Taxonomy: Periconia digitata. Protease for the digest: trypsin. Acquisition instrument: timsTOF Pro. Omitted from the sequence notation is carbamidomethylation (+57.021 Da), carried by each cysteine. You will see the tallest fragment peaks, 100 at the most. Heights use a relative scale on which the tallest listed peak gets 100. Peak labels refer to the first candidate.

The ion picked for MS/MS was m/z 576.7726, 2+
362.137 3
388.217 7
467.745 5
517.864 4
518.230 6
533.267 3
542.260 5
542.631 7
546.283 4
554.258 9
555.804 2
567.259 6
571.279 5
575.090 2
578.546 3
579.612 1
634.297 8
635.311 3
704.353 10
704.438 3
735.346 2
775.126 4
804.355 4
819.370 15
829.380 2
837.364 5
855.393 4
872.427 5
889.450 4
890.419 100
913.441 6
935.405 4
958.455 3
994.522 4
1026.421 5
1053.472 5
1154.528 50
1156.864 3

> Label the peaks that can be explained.
518.230,y10-H2O++
546.283,y5+
704.353,y7+
804.355,b8-H2O+
819.370,y8+
890.419,y9+
1053.472,y10+

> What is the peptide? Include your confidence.
VYADGTNTPSK, probability 0.99

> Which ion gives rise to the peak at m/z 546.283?
What appears at m/z 546.283 is y5+, namely the last 5 residues (NTPSK), charge 1+.

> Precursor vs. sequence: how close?
Since the calculated m/z is 576.7802, the error works out to -13.2 ppm.

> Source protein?
Actin-related protein 2/3 complex subunit 3 (PDIGIT_LOCUS6528, A0A9W4UBW7), residues 165 to 175.

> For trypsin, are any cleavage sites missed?
No site was missed.